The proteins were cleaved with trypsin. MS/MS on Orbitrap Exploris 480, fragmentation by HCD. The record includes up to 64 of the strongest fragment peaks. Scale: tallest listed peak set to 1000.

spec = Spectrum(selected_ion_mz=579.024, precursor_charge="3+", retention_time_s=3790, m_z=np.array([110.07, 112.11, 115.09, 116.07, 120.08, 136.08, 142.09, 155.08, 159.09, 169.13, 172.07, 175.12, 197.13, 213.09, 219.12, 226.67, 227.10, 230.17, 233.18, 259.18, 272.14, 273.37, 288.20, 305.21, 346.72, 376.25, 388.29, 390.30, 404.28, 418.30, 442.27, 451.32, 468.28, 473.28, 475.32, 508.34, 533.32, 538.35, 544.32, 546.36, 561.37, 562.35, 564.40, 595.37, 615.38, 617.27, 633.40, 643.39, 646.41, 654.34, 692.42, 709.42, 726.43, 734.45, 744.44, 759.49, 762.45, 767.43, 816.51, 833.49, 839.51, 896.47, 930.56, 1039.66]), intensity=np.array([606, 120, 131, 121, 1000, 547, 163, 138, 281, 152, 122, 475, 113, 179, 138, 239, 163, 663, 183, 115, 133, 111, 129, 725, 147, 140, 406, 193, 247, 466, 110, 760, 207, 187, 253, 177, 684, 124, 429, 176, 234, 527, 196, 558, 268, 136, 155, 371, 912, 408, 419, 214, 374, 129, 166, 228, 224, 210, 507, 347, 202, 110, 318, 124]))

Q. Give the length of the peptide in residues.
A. The peptide has 11 residues.

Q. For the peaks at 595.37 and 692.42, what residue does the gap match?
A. Gap of 97.05 observed, consistent with residue mass 97.05 for proline (P).

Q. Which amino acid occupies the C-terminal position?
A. Lysine (K)

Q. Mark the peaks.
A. y1 451.32, y2 538.35, y3 595.37, y4 692.42, y4++ 346.72, b1 418.30, b2 533.32, b3 646.41, b4 759.49, b5 816.51, b6 930.56, a1 390.30, cleaved tag 305.21

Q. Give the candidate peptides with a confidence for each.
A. [TMTpro]-LDLLGNLPGSK[TMTpro] (99%)

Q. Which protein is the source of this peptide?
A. Proliferation marker protein Ki-67 (MKI67, P46013), residues 1928 to 1938.

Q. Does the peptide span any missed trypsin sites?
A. No, none.

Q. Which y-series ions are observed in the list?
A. y1, y2, y3 and y4.

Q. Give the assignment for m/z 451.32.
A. That's y1 at m/z 451.32, in other words the last residue (K), charge 1+.